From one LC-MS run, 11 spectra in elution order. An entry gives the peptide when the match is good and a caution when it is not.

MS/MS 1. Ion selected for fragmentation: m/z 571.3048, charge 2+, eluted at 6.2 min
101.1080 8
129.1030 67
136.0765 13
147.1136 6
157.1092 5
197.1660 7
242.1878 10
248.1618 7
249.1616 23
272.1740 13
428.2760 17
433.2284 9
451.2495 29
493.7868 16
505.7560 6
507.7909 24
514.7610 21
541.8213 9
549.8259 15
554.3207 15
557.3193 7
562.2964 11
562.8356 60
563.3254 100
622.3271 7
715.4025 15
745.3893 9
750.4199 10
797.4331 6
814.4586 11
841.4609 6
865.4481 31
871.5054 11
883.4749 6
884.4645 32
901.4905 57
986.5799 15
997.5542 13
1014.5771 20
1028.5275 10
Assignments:
* 101.1080 = imm. K
* 129.1030 = y1-H2O
* 136.0765 = imm. Y
* 147.1136 = y1
* 248.1618 = y2
* 249.1616 = a2
* 433.2284 = y7++
* 505.7560 = y8-H2O++
* 514.7610 = y8++
* 562.2964 = precursor-H2O++
* 622.3271 = y5
* 745.3893 = b6-H2O
* 750.4199 = y6
* 865.4481 = y7
Likeliest peptide: LYDKDKMTK
Estimated confidence: 0.99
Precursor mass error: +8.9 ppm | Explained intensity: 30% | Protein: Uncharacterized protein (C3Y92_02555, A0A4P6HGT0) | Protein positions: 168-176

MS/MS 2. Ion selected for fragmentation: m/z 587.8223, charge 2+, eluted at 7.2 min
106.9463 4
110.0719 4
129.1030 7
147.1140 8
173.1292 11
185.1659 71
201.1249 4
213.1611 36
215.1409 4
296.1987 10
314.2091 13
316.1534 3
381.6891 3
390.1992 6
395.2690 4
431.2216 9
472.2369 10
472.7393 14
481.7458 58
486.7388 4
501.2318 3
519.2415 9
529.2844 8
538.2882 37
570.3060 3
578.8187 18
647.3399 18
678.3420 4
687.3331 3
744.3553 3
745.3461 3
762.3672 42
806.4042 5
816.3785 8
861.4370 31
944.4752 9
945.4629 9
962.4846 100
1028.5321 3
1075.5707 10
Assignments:
* 129.1030 = y1-H2O
* 147.1140 = y1
* 173.1292 = internal TV-CO
* 185.1659 = a2
* 201.1249 = internal TV
* 213.1611 = b2
* 215.1409 = internal LT
* 296.1987 = b3-H2O
* 314.2091 = b3
* 316.1534 = internal TVD
* 381.6891 = y6++
* 390.1992 = y3
* 395.2690 = b4-H2O
* 431.2216 = y7++
* 472.7393 = y8-H2O++
* 481.7458 = y8++
* 501.2318 = y4-H2O
* 519.2415 = y4
* 529.2844 = y9-H2O++
* 538.2882 = y9++
* 578.8187 = precursor-H2O++
* 647.3399 = y5
* 744.3553 = y6-H2O
* 745.3461 = y6-NH3
* 762.3672 = y6
* 861.4370 = y7
* 944.4752 = y8-H2O
* 945.4629 = y8-NH3
* 962.4846 = y8
* 1028.5321 = b9
* 1075.5707 = y9
Likeliest peptide: VLTVDKENEK
Estimated confidence: 0.99
Precursor mass error: +5.0 ppm | Explained intensity: 93% | Protein: Small ribosomal subunit protein bS1 (C3Y92_01540, A0A4P6HG13) | Protein positions: 435-444

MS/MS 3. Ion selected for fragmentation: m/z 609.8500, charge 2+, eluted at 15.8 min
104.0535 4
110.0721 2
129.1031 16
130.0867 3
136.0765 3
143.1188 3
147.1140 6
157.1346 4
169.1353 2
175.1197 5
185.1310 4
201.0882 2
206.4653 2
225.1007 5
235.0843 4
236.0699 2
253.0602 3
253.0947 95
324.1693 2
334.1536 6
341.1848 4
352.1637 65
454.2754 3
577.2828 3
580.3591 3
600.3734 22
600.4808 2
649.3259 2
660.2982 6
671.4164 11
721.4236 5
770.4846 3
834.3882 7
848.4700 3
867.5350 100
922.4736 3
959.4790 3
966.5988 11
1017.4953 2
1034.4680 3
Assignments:
* 110.0721 = imm. H
* 129.1031 = y1-H2O
* 130.0867 = y1-NH3
* 147.1140 = y1
* 225.1007 = a2
* 235.0843 = b2-H2O
* 253.0947 = b2
* 324.1693 = a3
* 334.1536 = b3-H2O
* 341.1848 = internal PSGV
* 352.1637 = b3
* 600.3734 = y6
* 671.4164 = y7
* 770.4846 = y8
* 867.5350 = y9
* 966.5988 = y10
Likeliest peptide: DHVPVAPSGVIK
Estimated confidence: 0.99
Precursor mass error: +7.1 ppm | Explained intensity: 82% | Protein: Chitin deacetylase (C3Y92_16250, A0A4P6HTD0) | Protein positions: 108-119

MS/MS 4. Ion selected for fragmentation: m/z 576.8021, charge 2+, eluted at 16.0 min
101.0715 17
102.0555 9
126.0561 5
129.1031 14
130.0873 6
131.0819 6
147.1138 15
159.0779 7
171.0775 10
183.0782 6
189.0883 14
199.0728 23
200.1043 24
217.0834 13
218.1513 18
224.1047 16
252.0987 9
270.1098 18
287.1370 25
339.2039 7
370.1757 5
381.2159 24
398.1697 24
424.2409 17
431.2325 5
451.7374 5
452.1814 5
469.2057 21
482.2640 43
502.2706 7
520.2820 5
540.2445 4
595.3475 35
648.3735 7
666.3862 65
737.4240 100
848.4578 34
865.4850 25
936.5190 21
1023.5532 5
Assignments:
* 101.0715 = imm. Q
* 102.0555 = a1
* 129.1031 = y1-H2O
* 130.0873 = y1-NH3
* 131.0819 = internal SA-CO
* 147.1138 = y1
* 159.0779 = internal SA
* 189.0883 = a2
* 199.0728 = b2-H2O
* 200.1043 = internal AQ
* 217.0834 = b2
* 218.1513 = y2
* 270.1098 = b3-H2O
* 287.1370 = internal SAQ
* 381.2159 = y3
* 398.1697 = b4-H2O
* 424.2409 = y8-H2O++
* 469.2057 = b5-H2O
* 482.2640 = y4
* 540.2445 = b6-H2O
* 595.3475 = y5
* 648.3735 = y6-H2O
* 666.3862 = y6
* 737.4240 = y7
* 848.4578 = y8-NH3
* 865.4850 = y8
* 936.5190 = y9
* 1023.5532 = y10
Likeliest peptide: ESAQAALTYAK
Estimated confidence: 0.99
Precursor mass error: +6.4 ppm | Explained intensity: 88% | Protein: Lon protease (lon, A0A4P6HPL7) | Protein positions: 666-676

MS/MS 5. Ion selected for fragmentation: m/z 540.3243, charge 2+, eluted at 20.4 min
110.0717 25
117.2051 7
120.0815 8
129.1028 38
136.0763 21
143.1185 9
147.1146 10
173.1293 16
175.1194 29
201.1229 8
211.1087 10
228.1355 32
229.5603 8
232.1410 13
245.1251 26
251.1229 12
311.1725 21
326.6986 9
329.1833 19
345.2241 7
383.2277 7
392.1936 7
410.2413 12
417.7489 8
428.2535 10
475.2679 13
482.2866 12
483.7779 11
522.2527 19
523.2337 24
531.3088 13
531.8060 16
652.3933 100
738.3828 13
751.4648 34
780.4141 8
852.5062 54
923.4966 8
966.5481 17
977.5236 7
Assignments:
* 110.0717 = imm. H
* 173.1293 = internal TV-CO
* 175.1194 = y1
* 201.1229 = internal TV
* 211.1087 = b2-NH3
* 228.1355 = b2
* 232.1410 = y2
* 311.1725 = b3-H2O
* 326.6986 = y6++
* 329.1833 = b3
* 345.2241 = y3
* 410.2413 = b4-H2O
* 417.7489 = y8-H2O++
* 428.2535 = b4
* 475.2679 = y9-NH3++
* 482.2866 = y4
* 483.7779 = y9++
* 531.3088 = precursor-H2O++
* 531.8060 = precursor-NH3++
* 652.3933 = y6
* 751.4648 = y7
* 852.5062 = y8
* 966.5481 = y9
Likeliest peptide: LNTVLGHLGR
Estimated confidence: 0.99
Precursor mass error: +8.6 ppm | Explained intensity: 68% | Protein: Methyltransferase (C3Y92_09650, A0A4V0YQU0) | Protein positions: 223-232

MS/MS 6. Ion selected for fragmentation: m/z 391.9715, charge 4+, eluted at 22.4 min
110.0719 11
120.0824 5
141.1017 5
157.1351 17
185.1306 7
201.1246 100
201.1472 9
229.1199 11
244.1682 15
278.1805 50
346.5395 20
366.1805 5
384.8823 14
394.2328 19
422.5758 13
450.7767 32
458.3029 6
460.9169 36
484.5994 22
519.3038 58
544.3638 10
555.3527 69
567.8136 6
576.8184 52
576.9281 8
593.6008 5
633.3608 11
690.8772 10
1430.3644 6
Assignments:
* 110.0719 = imm. H
* 157.1351 = a2
* 185.1306 = b2
* 201.1246 = internal DI-CO
* 229.1199 = internal DI
* 346.5395 = y9+++
* 366.1805 = internal IDH
* 384.8823 = y10+++
* 394.2328 = y7++
* 422.5758 = y11+++
* 450.7767 = y8++
* 460.9169 = y12+++
* 484.5994 = y13+++
* 519.3038 = y9++
* 567.8136 = y10-H2O++
* 576.8184 = y10++
* 633.3608 = y11++
* 690.8772 = y12++
Likeliest peptide: LADIDHLTGLANRR
Estimated confidence: 0.99
Precursor mass error: +5.6 ppm | Explained intensity: 70% | Protein: diguanylate cyclase (C3Y92_01400, A0A4P6HGT9) | Protein positions: 219-232

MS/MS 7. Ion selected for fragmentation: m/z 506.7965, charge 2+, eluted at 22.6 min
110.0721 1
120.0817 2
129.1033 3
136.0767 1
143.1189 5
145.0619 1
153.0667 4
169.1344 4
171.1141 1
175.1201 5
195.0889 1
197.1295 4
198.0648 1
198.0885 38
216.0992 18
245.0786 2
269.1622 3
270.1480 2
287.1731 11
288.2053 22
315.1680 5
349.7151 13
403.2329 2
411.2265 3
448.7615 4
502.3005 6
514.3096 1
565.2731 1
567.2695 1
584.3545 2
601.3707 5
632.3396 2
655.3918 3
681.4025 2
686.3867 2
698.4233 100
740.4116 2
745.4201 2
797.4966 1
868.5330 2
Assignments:
* 143.1189 = internal AV-CO
* 145.0619 = b2
* 169.1344 = internal VP-CO
* 171.1141 = internal AV
* 175.1201 = y1
* 197.1295 = internal VP
* 198.0885 = b3-H2O
* 216.0992 = b3
* 287.1731 = a4
* 288.2053 = y2
* 315.1680 = b4
* 349.7151 = y6++
* 403.2329 = y3
* 411.2265 = internal PVVD
* 502.3005 = y4
* 601.3707 = y5
* 681.4025 = y6-NH3
* 698.4233 = y6
* 797.4966 = y7
* 868.5330 = y8
Likeliest peptide: GSAVPVVDLR
Estimated confidence: 0.99
Precursor mass error: +7.1 ppm | Explained intensity: 86% | Protein: Chemotaxis protein CheW (C3Y92_08825, A0A4V0YQS5) | Protein positions: 56-65

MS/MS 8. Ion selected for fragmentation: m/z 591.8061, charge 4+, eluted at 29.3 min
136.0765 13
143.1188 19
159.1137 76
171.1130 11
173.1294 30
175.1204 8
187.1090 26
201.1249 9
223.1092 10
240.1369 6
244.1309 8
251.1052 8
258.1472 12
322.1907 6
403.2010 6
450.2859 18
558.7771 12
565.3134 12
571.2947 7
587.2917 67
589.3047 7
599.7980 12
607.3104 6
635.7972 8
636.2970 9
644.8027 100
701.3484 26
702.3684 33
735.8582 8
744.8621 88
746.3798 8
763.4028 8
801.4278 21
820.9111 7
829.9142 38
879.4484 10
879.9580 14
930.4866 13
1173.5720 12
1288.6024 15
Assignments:
* 136.0765 = imm. Y
* 143.1188 = internal GL-CO
* 159.1137 = a2
* 171.1130 = internal GL
* 173.1294 = internal LS-CO
* 175.1204 = y1
* 187.1090 = b2
* 201.1249 = internal LS
* 223.1092 = internal SY-CO
* 240.1369 = internal GLS-H2O
* 244.1309 = b3
* 251.1052 = internal SY
* 258.1472 = internal GLS
* 322.1907 = y2
* 450.2859 = y3
* 558.7771 = y9++
* 565.3134 = y4
* 587.2917 = y10++
* 589.3047 = b6-H2O
* 607.3104 = b6
* 635.7972 = y11-H2O++
* 636.2970 = y11-NH3++
* 644.8027 = y11++
* 701.3484 = y12++
* 702.3684 = y5
* 735.8582 = y13-H2O++
* 744.8621 = y13++
* 763.4028 = b8
* 820.9111 = y15-H2O++
* 829.9142 = y15++
* 879.4484 = y16++
* 879.9580 = y16++ M+1
* 930.4866 = y7
* 1173.5720 = y10
* 1288.6024 = y11
Likeliest peptide: SVGLSYVGISLDGGEEVHDKFR
Estimated confidence: 0.99
Precursor mass error: +8.3 ppm | Explained intensity: 93% | Protein: Pre-heme d1 synthase (ahbC, A0A4V0YR99) | Protein positions: 136-157

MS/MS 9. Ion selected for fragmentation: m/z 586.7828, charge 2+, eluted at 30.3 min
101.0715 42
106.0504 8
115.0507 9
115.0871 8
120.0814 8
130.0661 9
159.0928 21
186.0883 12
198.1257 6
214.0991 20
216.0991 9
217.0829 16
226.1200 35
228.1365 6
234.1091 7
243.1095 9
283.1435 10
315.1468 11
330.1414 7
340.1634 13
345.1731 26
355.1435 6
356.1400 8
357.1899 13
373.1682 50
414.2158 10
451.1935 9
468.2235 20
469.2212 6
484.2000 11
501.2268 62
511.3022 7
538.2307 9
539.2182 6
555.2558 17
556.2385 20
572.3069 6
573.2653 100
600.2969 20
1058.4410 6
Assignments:
* 101.0715 = imm. Q
* 106.0504 = y1
* 115.0507 = internal GG
* 159.0928 = imm. W
* 186.0883 = internal QG
* 198.1257 = internal PQ-CO
* 216.0991 = y2-H2O
* 217.0829 = y2-NH3
* 226.1200 = internal PQ
* 228.1365 = internal QV
* 234.1091 = y2
* 243.1095 = internal QGG
* 283.1435 = internal PQG
* 315.1468 = internal WQ
* 330.1414 = y4-H2O
* 340.1634 = internal PQGG
* 345.1731 = a2
* 373.1682 = b2
* 414.2158 = internal WQV
* 468.2235 = internal PQGGQ
* 484.2000 = b3-NH3
* 501.2268 = b3
* 555.2558 = y6-H2O
* 556.2385 = y6-NH3
* 573.2653 = y6
* 600.2969 = b4
Likeliest peptide: WWQVPQGGQS
Estimated confidence: 0.99
Precursor mass error: +8.5 ppm | Explained intensity: 82% | Protein: NADH-quinone oxidoreductase subunit B (nuoB, A0A4P6HM08) | Protein positions: 167-176

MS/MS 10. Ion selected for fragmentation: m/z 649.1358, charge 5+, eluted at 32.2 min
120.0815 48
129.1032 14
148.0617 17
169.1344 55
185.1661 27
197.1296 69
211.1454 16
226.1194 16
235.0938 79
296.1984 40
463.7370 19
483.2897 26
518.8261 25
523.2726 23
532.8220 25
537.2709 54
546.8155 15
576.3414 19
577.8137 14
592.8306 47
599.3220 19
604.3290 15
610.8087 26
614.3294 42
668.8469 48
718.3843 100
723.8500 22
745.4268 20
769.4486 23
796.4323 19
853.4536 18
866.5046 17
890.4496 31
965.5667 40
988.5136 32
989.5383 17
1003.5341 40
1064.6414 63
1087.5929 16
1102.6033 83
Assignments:
* 120.0815 = imm. F
* 463.7370 = b8++
* 537.2709 = b9++
* 577.8137 = y11++
* 599.3220 = y17+++
* 610.8087 = b10++
* 614.3294 = y6
* 723.8500 = b12++
Likeliest peptide: RANHLYGNFFPEPQAMLTPDSKLPGLDGR
Estimated confidence: 0.60

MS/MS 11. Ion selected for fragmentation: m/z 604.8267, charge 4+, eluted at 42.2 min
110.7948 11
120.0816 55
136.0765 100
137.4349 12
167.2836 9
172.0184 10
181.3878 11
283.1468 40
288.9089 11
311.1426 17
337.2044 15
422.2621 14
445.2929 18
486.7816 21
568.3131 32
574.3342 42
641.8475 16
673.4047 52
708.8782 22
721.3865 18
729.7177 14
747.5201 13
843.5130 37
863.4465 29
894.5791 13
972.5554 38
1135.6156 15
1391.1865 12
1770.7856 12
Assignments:
* 120.0816 = imm. F
* 136.0765 = imm. Y
* 283.1468 = a2
* 311.1426 = b2
* 337.2044 = y6++
* 422.2621 = y8++
* 445.2929 = y4
* 486.7816 = y9++
* 568.3131 = y10++
* 574.3342 = y5
* 641.8475 = y11++
* 673.4047 = y6
* 843.5130 = y8
* 863.4465 = b7
* 972.5554 = y9
* 1135.6156 = y10
Likeliest peptide: YFERLPGLSAFYEGIVEAAKR
Estimated confidence: 0.90
Precursor mass error: +7.9 ppm | Explained intensity: 76% | Protein: DNA polymerase I (polA, A0A4P6HPB9) | Protein positions: 751-771

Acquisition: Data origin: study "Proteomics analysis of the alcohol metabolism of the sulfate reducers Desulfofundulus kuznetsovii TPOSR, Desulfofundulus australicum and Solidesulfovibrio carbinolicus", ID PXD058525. Sample details: material: cells; genotype: wild type; treatment: electron donor: ethanol; dose: 20 mM; medium: sulfate basal medium with cobalt and vitamin B12; time: mid-exponential phase. The proteins had been digested by trypsin. Instrument: Orbitrap Exploris 480, HCD.